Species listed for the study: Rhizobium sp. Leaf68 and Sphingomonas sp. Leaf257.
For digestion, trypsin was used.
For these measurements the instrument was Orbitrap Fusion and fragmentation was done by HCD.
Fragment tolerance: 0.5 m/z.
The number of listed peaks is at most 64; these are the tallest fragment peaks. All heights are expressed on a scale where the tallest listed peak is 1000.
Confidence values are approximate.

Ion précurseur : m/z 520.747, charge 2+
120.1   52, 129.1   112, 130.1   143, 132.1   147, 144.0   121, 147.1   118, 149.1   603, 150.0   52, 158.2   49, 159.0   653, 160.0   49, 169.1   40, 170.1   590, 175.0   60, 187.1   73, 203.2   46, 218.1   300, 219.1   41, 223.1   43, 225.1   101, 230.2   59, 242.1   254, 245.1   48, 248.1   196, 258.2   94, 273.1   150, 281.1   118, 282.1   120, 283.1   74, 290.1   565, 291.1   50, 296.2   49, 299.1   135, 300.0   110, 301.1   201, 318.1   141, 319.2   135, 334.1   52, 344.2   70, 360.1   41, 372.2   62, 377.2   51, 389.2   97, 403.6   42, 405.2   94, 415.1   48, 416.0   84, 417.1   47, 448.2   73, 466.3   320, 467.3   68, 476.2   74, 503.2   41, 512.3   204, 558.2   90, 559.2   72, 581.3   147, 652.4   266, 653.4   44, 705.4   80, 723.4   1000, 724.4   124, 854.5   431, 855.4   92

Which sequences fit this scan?
WMAADFATK (confidence 0.99)

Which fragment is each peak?
mz,ion
120.1,Imm-F
129.1,y1-H2O
130.1,y1-NH3
147.1,y1
230.2,y2-H2O
248.1,y2
290.1,a2
318.1,b2
319.2,y3
372.2,b3-NH3
389.2,b3
448.2,y4-H2O
466.3,y4
467.3,y4 iso1
581.3,y5
652.4,y6
653.4,y6 iso1
705.4,y7-H2O
723.4,y7
724.4,y7 iso1
854.5,y8
855.4,y8 iso1

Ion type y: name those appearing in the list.
y1, y2, y3, y4, y5, y6, y7 and y8.

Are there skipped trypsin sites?
Count: 0.

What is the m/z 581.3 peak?
m/z 581.3 is y5: the last 5 residues (DFATK), charge 1+.